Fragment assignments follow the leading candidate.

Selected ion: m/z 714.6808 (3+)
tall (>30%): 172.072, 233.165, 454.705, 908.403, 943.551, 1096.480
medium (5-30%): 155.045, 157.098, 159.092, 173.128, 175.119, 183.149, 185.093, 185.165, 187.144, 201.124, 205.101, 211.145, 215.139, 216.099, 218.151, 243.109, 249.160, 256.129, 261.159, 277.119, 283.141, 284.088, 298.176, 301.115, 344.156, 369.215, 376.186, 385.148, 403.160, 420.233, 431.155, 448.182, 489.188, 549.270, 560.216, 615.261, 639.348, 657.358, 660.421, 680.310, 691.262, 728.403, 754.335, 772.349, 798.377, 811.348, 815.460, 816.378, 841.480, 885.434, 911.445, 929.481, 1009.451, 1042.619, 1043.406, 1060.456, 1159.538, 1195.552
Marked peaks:
| m/z | ion |
|---|---|
| 908.403 | y8 |
| 1096.480 | y10 |
| 172.072 | b2 |
| 454.705 | y8^2 |
| 233.165 | int FI-CO |
| 301.115 | b3 |
| 1195.552 | y11 |
| 680.310 | y6 |
| 201.124 | y2-NH3 |
| 811.348 | y7 |
| 155.045 | b2-NH3 |
| 284.088 | b3-NH3 |
| 261.159 | int FI |
| 431.155 | b4-NH3 |
| 215.139 | int TI |
| 1009.451 | y9 |
| 448.182 | b4 |
| 187.144 | int TI-CO |
| 691.262 | int PMMEAM |
| 549.270 | y5 |
| 277.119 | int EF |
| 929.481 | b9-H2O |
| 218.151 | y2 |
Best hit: GNEFIATTIVSTPMMEAMAK - 99%
PTMs: none
Formula: C92H152N22O30S3
Theoretical neutral mass: 2141.0207 Da
Explained intensity: 51%
Cleavages seen: 11 of 19
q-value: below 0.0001
Observed mass: 2141.021 Da

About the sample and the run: Taxon: Maribacter sp. MAR_2009_72. The sample: strain: MAR_2009_72 (DSM 29384); material: cells; medium: HaHa_100V with 0.3 g/L casamino acids; treatment: galactose; dose: 2 g/L; time: harvest at OD600 0.25. Protease: trypsin. Instrument: Q Exactive HF, HCD.